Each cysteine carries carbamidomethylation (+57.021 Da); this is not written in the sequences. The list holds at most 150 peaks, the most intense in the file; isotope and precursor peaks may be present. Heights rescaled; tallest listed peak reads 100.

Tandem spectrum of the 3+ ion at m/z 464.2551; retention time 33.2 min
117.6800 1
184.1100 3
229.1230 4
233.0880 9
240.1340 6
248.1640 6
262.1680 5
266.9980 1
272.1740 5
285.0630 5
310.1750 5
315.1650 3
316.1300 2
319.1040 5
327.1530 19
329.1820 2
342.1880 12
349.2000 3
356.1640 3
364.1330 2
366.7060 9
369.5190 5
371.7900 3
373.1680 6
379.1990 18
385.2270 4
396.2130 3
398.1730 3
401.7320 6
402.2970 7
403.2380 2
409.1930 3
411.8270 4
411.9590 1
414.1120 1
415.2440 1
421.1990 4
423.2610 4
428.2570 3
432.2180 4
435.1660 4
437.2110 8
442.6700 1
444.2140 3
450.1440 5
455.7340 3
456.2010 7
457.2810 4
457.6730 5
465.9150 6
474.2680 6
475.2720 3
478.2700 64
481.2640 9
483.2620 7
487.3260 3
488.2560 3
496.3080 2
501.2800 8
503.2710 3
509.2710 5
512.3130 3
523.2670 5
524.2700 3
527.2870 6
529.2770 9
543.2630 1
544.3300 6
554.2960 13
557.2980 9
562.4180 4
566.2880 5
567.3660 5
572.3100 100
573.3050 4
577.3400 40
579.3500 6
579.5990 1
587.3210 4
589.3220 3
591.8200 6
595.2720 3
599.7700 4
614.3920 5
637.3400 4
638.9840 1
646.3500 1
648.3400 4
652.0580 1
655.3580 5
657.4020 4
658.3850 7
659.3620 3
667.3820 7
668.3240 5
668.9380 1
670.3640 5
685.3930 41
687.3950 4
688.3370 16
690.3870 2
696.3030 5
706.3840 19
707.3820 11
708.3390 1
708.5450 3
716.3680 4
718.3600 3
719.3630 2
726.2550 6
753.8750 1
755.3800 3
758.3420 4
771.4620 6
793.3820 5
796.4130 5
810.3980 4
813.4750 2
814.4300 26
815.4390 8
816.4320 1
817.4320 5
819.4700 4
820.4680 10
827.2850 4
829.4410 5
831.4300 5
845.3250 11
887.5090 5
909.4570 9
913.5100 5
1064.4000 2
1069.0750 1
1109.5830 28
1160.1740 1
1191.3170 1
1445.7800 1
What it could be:
1. KEGVSALEVVMTK, 99%
Calculated monoisotopic mass: 1389.7538 Da
Mass error: -7.4 ppm
Backbone bonds with an ion: 7 of 12
Species: Flavobacterium johnsoniae
Measured neutral mass: 1389.743 Da
Assignments: 240.1340 is b2-H2O, 248.1640 is y2, 315.1650 is b3, 379.1990 is y3, 401.7320 is y7-NH3^2, 478.2700 is y4, 483.2620 is b5-H2O, 554.2960 is b6-H2O, 572.3100 is b6, 577.3400 is y5, 667.3820 is b7-H2O, 685.3930 is b7, 706.3840 is y6, 707.3820 is y6+i, 796.4130 is b8-H2O, 814.4300 is b8, 815.4390 is b8+i, 819.4700 is y7, 913.5100 is b9

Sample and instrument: The analysed material came from Flavobacterium johnsoniae. Proteins were subjected to digestion with trypsin. Instrument of acquisition: timsTOF Pro.